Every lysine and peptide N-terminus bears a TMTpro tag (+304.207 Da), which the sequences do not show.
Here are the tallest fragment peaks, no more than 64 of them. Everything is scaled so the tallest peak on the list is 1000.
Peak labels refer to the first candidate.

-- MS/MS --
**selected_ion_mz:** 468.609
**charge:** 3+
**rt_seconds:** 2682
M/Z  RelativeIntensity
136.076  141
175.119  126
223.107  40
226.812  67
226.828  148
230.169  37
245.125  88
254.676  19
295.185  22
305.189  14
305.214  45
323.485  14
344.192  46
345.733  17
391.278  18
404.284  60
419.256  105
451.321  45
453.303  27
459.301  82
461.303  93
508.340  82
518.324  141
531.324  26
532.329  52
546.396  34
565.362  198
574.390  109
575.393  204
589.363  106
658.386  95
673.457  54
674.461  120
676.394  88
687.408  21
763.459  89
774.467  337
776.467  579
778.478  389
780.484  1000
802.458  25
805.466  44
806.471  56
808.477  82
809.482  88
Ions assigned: 451.32 [y1] | 508.34 [y2] | 254.68 [y2(2+)] | 565.36 [y3] | 419.26 [b1] | 518.32 [b2] | 589.36 [b3] | 676.39 [b4] | 658.39 [b4-H2O] | 136.08 [imm(Y)] | 305.21 [whole tag]
Sequence: NVASYGGK
Posterior probability: 99%
Runners-up: nothing close
Mods: only the fixed ones
Chemical formula: C50[13C]14H104N12[15N]4O18
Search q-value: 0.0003
From protein: Outer membrane protein beta-barrel domain-containing protein (Bd3340, Q6MI35)
Protein's organism: Bdellovibrio bacteriovorus
Measured neutral mass: 1402.805 Da
Order not fixed by the main ion series: none

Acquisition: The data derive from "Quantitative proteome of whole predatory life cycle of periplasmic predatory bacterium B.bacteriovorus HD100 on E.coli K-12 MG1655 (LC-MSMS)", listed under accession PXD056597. The sample is from Bdellovibrio bacteriovorus HD100. Conditions of this sample: strain: HD100 and K-12 MG1655; material: cell pellet; genotype: wild type; medium: Ca/HEPES buffer. Digestion of the proteins employed trypsin. What were the spectra measured on? Orbitrap Fusion Lumos.